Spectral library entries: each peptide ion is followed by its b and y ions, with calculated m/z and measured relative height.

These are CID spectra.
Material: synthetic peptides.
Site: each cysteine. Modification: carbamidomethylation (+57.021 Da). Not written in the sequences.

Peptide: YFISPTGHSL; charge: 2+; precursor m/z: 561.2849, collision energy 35
[219.13, 1] y2, [306.16, 3] y6++
[311.14, 82] b2, [406.22, 5] y8++
[413.21, 2] y4, [424.22, 27] b3
[479.75, 2] y9++, [495.74, 8] b9++
[511.26, 20] b4, [514.26, 2] y5
[611.31, 53] y6, [698.35, 91] y7
[709.36, 1] b6, [811.43, 100] y8
[903.44, 1] b8, [958.50, 2] y9

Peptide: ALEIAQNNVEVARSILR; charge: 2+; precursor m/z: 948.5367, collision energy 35
[314.17, 6] b3, [401.29, 3] y3
[427.26, 4] b4, [488.32, 14] y4
[498.29, 5] b5, [521.82, 2] y9++
[578.84, 8] y10++, [626.35, 3] b6
[635.86, 4] y11++, [644.42, 2] y5
[699.89, 10] y12++, [704.88, 2] b13++
[715.46, 4] y6, [735.41, 11] y13++
[740.39, 4] b7, [791.95, 100] y14++
[804.94, 2] b15++, [814.53, 39] y7
[854.44, 3] b8, [856.48, 15] y15++
[861.48, 2] b16++, [913.02, 4] y16++
[953.51, 3] b9, [1042.64, 4] y9
[1082.55, 4] b10, [1156.68, 4] y10
[1181.62, 3] b11, [1270.72, 5] y11
[1398.78, 2] y12, [1408.75, 10] b13
[1469.82, 2] y13, [1495.79, 2] b14
[1608.87, 5] b15, [1721.95, 27] b16

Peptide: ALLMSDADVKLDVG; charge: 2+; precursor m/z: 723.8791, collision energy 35
[290.13, 2] y3, [298.21, 8] b3
[403.22, 5] y4, [429.25, 4] b4
[516.29, 4] b5, [522.77, 2] b10++
[531.31, 33] y5, [575.28, 5] y11++
[579.32, 3] b11++, [630.38, 15] y6
[631.31, 22] b6, [636.83, 66] b12++
[686.36, 100] b13++, [688.36, 6] y13++
[702.35, 13] b7, [745.41, 9] y7
[816.45, 9] y8, [817.38, 11] b8
[916.44, 46] b9, [931.47, 10] y9
[1018.51, 22] y10, [1044.54, 9] b10
[1149.55, 13] y11, [1157.62, 11] b11
[1262.63, 2] y12, [1272.65, 31] b12

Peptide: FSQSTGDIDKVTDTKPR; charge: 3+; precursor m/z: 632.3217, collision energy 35
[235.11, 5] b2, [251.16, 3] y4++
[272.17, 4] y2, [359.20, 3] y6++
[363.17, 2] b3, [400.27, 2] y3
[408.73, 1] y7++, [450.20, 3] b4
[472.78, 7] y8++, [501.31, 15] y4
[530.29, 2] y9++, [551.25, 2] b5
[586.84, 10] y10++, [608.27, 2] b6
[616.34, 8] y5, [644.35, 3] y11++
[672.86, 22] y12++, [697.83, 3] b13++
[717.39, 14] y6, [723.29, 39] b7
[766.90, 100] y14++, [812.40, 3] b15++
[816.46, 4] y7, [830.93, 38] y15++
[836.38, 1] b8, [874.44, 28] y16++
[944.55, 2] y8, [951.41, 1] b9
[1079.50, 1] b10, [1178.57, 1] b11

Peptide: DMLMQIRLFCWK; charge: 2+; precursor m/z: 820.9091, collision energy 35
[247.07, 5] b2, [333.19, 12] y2
[360.16, 9] b3, [491.20, 4] b4
[493.22, 17] y3, [501.27, 1] b8++
[574.80, 1] b9++, [575.81, 4] y8++
[619.26, 4] b5, [640.29, 16] y4
[641.33, 20] y9++, [654.82, 2] b10++
[697.88, 27] y10++, [732.34, 4] b6
[747.86, 2] b11++, [753.38, 14] y5
[763.40, 100] y11++, [888.44, 16] b7
[909.48, 28] y6, [1001.53, 19] b8
[1022.56, 20] y7, [1148.60, 41] b9
[1150.62, 22] y8, [1281.66, 18] y9
[1308.63, 38] b10, [1394.74, 3] y10
[1494.71, 20] b11

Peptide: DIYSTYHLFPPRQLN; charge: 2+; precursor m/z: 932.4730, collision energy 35
[392.18, 1] b3, [479.21, 1] b4
[530.30, 2] y4, [561.31, 2] y9++
[627.36, 4] y5, [642.85, 1] y10++
[693.37, 1] y11++, [724.41, 100] y6
[736.89, 4] y12++, [743.32, 2] b6
[745.88, 2] b12++, [809.90, 11] b13++
[818.42, 8] y13++, [866.45, 19] b14++
[871.48, 33] y7, [874.96, 7] y14++
[880.38, 14] b7, [984.56, 13] y8
[993.47, 32] b8, [1121.62, 15] y9
[1140.54, 88] b9, [1237.59, 3] b10
[1284.68, 5] y10, [1385.73, 2] y11
[1472.76, 2] y12, [1490.74, 1] b12